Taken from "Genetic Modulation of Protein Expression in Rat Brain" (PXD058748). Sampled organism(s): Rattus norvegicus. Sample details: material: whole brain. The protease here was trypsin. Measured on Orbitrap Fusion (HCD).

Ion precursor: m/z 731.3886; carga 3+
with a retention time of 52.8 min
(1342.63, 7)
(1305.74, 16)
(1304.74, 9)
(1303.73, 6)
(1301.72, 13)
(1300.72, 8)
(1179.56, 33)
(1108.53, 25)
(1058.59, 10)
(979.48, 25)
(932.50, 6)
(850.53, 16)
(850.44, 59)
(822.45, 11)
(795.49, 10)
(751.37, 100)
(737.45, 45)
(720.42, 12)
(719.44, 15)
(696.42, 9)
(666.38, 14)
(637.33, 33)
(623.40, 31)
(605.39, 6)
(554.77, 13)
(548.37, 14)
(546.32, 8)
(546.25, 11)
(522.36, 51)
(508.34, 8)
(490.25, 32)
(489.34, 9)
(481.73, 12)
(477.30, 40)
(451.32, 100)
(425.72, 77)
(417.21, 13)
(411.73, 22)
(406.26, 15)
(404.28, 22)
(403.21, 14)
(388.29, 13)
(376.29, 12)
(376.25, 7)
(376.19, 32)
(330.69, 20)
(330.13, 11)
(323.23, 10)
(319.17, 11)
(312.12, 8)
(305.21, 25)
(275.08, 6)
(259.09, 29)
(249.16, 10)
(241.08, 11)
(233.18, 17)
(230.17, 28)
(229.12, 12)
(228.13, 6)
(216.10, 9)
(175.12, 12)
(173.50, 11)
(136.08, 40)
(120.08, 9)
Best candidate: [TMTpro]-TAC[Carbamidomethyl]NVEEAYINTAK[TMTpro] (prob. 0.99)
Mods: a TMTpro tag on the N-terminus, carbamidomethylation on C3 and a TMTpro tag on K14
Theoretical neutral mass: 2191.1440 Da
Error: -0.0 ppm
Bond coverage: 13 of 13
Neutral mass: 2191.144 Da
Order not shown by the fragments: none
Peak labels: y1 = 451.32, y2 = 522.36, y3 = 623.40, y4 = 737.45, y5 = 850.53, b1 = 406.26, b2 = 477.30, b3 = 637.33, b4 = 751.37, b5 = 850.44, b6 = 979.48, b7 = 1108.53, b8 = 1179.56, b9 = 1342.63, y3-H2O = 605.39, y4-H2O = 719.44, y4-NH3 = 720.42, a5 = 822.45, NT internal = 216.10, IN internal = 228.13, VE internal = 229.12, EE-H2O internal = 241.08, EE internal = 259.09, C[Carbamidomethyl]N internal = 275.08, EEA-H2O internal = 312.12, EEA internal = 330.13, Y immonium = 136.08, tag ion = 305.21